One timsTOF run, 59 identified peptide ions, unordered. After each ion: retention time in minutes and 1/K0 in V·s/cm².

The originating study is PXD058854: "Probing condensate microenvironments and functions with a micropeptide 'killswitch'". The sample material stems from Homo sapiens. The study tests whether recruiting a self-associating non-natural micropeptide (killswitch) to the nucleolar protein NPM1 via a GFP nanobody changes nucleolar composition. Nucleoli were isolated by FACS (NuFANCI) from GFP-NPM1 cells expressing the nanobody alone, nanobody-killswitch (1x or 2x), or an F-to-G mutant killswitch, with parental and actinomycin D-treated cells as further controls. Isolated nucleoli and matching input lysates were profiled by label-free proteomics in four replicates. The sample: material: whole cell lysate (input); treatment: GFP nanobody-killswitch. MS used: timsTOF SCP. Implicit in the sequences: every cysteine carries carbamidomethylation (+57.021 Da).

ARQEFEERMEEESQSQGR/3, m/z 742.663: 18.3 min, 1/K0 0.929
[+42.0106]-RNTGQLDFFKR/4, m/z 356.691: 18.3 min, 1/K0 0.698
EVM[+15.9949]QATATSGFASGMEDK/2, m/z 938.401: 25.7 min, 1/K0 1.131
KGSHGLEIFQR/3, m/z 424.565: 23.7 min, 1/K0 0.746
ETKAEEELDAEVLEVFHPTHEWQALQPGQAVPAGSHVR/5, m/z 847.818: 50.9 min, 1/K0 1.072
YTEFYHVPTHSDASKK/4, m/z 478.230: 18.7 min, 1/K0 0.785
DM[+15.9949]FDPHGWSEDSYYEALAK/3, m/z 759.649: 41.0 min, 1/K0 0.920
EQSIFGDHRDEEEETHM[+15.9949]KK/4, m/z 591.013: 14.5 min, 1/K0 0.826
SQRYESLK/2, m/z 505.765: 11.7 min, 1/K0 0.864
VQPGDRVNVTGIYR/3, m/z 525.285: 26.1 min, 1/K0 0.817
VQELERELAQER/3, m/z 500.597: 23.6 min, 1/K0 0.791
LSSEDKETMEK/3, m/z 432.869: 11.3 min, 1/K0 0.731
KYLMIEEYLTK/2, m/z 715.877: 40.6 min, 1/K0 0.999
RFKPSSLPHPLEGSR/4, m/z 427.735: 21.7 min, 1/K0 0.788
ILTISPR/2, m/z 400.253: 32.1 min, 1/K0 0.773
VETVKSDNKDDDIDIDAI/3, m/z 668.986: 33.2 min, 1/K0 0.840
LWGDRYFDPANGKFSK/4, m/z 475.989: 35.3 min, 1/K0 0.810
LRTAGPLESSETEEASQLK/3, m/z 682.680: 26.4 min, 1/K0 0.906
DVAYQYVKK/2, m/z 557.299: 16.7 min, 1/K0 0.900
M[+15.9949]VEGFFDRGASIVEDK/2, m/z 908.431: 37.1 min, 1/K0 1.158
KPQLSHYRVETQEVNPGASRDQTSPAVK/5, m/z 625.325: 19.8 min, 1/K0 0.936
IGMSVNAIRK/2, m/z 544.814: 22.4 min, 1/K0 0.889
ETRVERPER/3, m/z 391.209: 10.7 min, 1/K0 0.742
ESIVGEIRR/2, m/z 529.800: 21.5 min, 1/K0 0.866
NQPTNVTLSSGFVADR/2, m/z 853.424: 32.9 min, 1/K0 1.075
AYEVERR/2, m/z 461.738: 25.1 min, 1/K0 0.799
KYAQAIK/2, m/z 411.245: 16.8 min, 1/K0 0.791
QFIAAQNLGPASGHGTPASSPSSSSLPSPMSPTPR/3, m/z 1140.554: 38.2 min, 1/K0 1.092
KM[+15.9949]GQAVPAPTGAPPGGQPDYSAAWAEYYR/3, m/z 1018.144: 38.6 min, 1/K0 1.054
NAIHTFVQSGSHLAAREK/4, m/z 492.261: 24.4 min, 1/K0 0.760
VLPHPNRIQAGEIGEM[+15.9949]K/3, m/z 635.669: 22.6 min, 1/K0 0.883
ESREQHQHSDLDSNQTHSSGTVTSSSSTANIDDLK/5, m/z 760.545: 19.4 min, 1/K0 1.003
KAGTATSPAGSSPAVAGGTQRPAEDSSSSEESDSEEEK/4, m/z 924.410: 14.9 min, 1/K0 1.054
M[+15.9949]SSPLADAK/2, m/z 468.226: 20.2 min, 1/K0 0.810
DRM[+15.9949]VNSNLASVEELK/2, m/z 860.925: 29.0 min, 1/K0 1.090
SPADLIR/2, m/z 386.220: 23.4 min, 1/K0 0.747
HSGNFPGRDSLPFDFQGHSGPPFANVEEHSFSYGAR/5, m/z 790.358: 42.8 min, 1/K0 1.012
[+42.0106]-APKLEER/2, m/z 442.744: 18.3 min, 1/K0 0.804
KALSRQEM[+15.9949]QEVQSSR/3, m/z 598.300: 13.8 min, 1/K0 0.838
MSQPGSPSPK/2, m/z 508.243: 11.9 min, 1/K0 0.847
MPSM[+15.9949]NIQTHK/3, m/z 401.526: 20.6 min, 1/K0 0.693
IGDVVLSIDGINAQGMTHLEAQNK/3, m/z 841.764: 46.1 min, 1/K0 1.048
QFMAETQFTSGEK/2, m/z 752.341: 29.6 min, 1/K0 1.034
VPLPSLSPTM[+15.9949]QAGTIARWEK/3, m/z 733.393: 41.5 min, 1/K0 0.988
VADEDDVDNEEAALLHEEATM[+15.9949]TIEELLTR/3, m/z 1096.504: 62.1 min, 1/K0 1.113
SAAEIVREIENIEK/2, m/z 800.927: 44.0 min, 1/K0 1.090
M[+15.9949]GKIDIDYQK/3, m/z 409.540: 18.5 min, 1/K0 0.744
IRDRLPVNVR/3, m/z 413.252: 20.2 min, 1/K0 0.757
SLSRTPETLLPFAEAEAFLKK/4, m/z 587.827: 53.5 min, 1/K0 0.887
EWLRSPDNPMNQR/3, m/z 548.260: 28.1 min, 1/K0 0.833
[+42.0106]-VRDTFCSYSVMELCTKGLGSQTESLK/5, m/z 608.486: 16.6 min, 1/K0 0.885
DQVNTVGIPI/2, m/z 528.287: 44.2 min, 1/K0 0.844
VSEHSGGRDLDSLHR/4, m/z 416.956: 12.8 min, 1/K0 0.734
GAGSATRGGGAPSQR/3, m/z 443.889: 24.9 min, 1/K0 0.762
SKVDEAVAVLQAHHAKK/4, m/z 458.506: 21.9 min, 1/K0 0.751
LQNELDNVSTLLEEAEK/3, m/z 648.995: 51.6 min, 1/K0 0.909
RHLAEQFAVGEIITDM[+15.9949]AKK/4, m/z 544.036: 42.0 min, 1/K0 0.857
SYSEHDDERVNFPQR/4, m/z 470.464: 18.5 min, 1/K0 0.799
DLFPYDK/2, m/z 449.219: 32.5 min, 1/K0 0.783